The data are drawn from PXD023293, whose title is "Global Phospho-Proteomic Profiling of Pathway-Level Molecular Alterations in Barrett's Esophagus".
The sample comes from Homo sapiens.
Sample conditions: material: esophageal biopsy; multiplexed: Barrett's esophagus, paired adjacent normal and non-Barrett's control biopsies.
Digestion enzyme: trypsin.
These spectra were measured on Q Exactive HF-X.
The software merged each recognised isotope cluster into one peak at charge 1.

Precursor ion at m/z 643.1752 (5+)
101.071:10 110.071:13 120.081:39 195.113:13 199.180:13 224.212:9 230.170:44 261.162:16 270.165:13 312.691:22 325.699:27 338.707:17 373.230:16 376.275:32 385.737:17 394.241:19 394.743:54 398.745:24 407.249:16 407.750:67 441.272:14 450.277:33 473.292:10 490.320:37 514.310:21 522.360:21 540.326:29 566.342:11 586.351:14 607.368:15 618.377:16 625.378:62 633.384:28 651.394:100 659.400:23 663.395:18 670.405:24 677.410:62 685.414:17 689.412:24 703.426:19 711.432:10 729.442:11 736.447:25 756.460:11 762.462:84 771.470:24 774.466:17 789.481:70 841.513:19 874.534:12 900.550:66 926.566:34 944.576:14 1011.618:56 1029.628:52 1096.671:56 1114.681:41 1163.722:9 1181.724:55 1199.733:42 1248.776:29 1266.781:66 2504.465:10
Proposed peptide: LLNNK(tmt)FASFIDK(tmt)VQFLEQQNK(tmt)
Probability correct: 60%
Measured neutral mass: 3210.840 Da
Explained peaks:
m/z 101.071: imm. Q
m/z 120.081: imm. F
m/z 199.180: a2
m/z 230.170: intact tag
m/z 376.275: y1
m/z 473.292: y2-NH3
m/z 490.320: y2
m/z 618.377: y3
m/z 689.412: b10++